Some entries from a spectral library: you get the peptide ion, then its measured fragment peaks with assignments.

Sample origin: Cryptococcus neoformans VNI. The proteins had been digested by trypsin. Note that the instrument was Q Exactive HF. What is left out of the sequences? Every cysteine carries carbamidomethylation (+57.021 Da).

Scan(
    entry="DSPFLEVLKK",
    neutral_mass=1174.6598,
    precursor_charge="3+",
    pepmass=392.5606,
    peakList=[(60.05, 10, "imm S"), (70.03, 3), (70.07, 99, "imm P"), (72.08, 27, "imm V"), (84.04, 4, "imm E-H2O"), (84.08, 19, "imm K-NH3"), (86.10, 77, "imm L/I"), (88.04, 12, "a(1)"), (102.06, 8, "imm E"), (110.07, 2), (115.05, 9), (120.08, 23, "imm F"), (129.07, 5), (129.10, 3), (129.10, 52, "y(1)-H2O"), (130.05, 32), (130.09, 8, "y(1)-NH3"), (136.08, 9), (139.05, 4), (147.11, 23, "y(1)"), (157.06, 14), (158.04, 2), (167.08, 3, "int SP-H2O"), (175.07, 100, "a(2)"), (175.12, 4), (185.09, 3, "int SP"), (185.16, 3), (197.13, 3), (199.18, 7), (203.07, 32, "b(2)"), (204.13, 3), (213.57, 10), (213.59, 23), (217.12, 2), (217.13, 35, "int PF-CO"), (227.18, 3), (233.16, 13, "int FL-CO"), (235.14, 5), (242.19, 6, "int LK"), (243.13, 5, "int LE"), (244.18, 2, "y(4)++"), (245.13, 27, "int PF"), (249.16, 2), (254.11, 7), (261.16, 5, "int FL"), (275.21, 11, "y(2)"), (282.11, 4, "b(3)-H2O"), (325.21, 4, "y(8)+++"), (342.20, 3, "int LEV"), (358.21, 6, "int PFL"), (365.25, 3, "y(6)++"), (388.29, 11, "y(3)"), (438.78, 4, "y(7)++"), (487.25, 4, "int PFLE"), (487.31, 14, "y(8)++"), (487.36, 6, "y(4)"), (520.32, 3), (558.33, 2), (586.32, 4, "int PFLEV"), (598.39, 3, "y(5)-H2O"), (616.40, 13, "y(5)"), (699.40, 2, "int PFLEVL"), (729.48, 14, "y(6)"), (876.55, 5, "y(7)")]
)
Match confidence: confident

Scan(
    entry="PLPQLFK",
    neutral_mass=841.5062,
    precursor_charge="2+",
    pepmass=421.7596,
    peakList=[(55.05, 2), (60.05, 1), (70.07, 81, "imm P"), (72.08, 26), (74.06, 1), (84.04, 2, "imm Q-NH3"), (84.08, 13, "imm K-NH3"), (86.10, 38, "imm L/I"), (88.04, 1), (110.07, 5), (115.09, 7), (120.08, 13, "imm F"), (127.09, 4), (129.10, 14, "y(1)-H2O"), (130.09, 9, "y(1)-NH3"), (136.08, 2), (143.08, 5), (143.12, 2), (147.11, 15, "y(1)"), (159.09, 2), (171.11, 2), (173.13, 2), (175.12, 2), (183.15, 100, "a(2)"), (185.16, 3), (198.12, 1, "int PQ-CO"), (199.18, 2), (200.14, 1), (201.12, 2), (204.13, 2), (208.11, 4), (211.14, 34, "b(2)"), (218.15, 2), (226.12, 8, "int PQ"), (236.10, 7), (258.16, 2), (263.14, 3), (276.13, 1), (276.17, 1, "y(2)-H2O"), (291.13, 2), (294.18, 5, "y(2)"), (304.06, 2), (316.69, 5, "y(5)++"), (339.20, 11, "int LPQ"), (349.19, 1), (365.22, 1), (407.26, 6, "y(3)"), (458.28, 2), (472.29, 1), (476.25, 1), (478.23, 4), (486.27, 5, "int PQLF"), (494.26, 2), (504.28, 1), (535.32, 1, "y(4)"), (547.28, 1), (549.34, 1, "b(5)"), (607.34, 2), (614.36, 2), (625.30, 2), (632.38, 62, "y(5)"), (698.39, 2), (713.36, 2), (745.46, 2, "y(6)")]
)
Match confidence: confident

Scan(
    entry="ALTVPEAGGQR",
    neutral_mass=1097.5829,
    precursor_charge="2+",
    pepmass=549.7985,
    peakList=[(70.07, 5, "imm P"), (72.08, 15, "imm V"), (74.06, 3, "imm T"), (84.08, 2), (86.10, 22, "imm L/I"), (101.07, 2, "imm Q"), (117.82, 1), (120.08, 2), (129.10, 9), (133.06, 3), (136.08, 5), (147.11, 3), (155.12, 3), (157.13, 2), (157.13, 35, "a(2)"), (159.08, 8), (173.13, 14, "int TV-CO"), (175.12, 2, "y(1)"), (183.11, 5, "int TV-H2O"), (185.13, 37, "b(2)"), (187.07, 6), (187.14, 10, "int LT-CO"), (197.13, 2, "int VP"), (199.11, 1), (201.12, 8, "int TV"), (212.59, 15), (212.61, 18), (215.14, 4, "int LT"), (218.15, 2), (220.09, 2), (235.14, 5), (239.10, 4), (241.15, 3), (242.15, 2), (254.15, 2), (263.14, 3), (268.17, 74, "b(3)-H2O"), (272.16, 2), (286.18, 56, "b(3)"), (296.20, 2), (298.14, 2, "int PEA"), (304.06, 3), (306.45, 1), (313.22, 3), (322.21, 3), (324.19, 2), (334.18, 2), (339.24, 26), (340.22, 2), (341.22, 3), (357.25, 8, "a(4)"), (357.68, 28, "y(7)++"), (367.23, 60, "b(4)-H2O"), (369.12, 2), (385.24, 11, "b(4)"), (407.22, 3, "y(8)++"), (417.22, 5, "y(4)"), (488.26, 7, "y(5)"), (617.30, 4, "y(6)"), (696.34, 2, "y(7)-H2O"), (714.35, 100, "y(7)"), (768.45, 2), (813.42, 2, "y(8)"), (914.47, 2, "y(9)")]
)
Match confidence: confident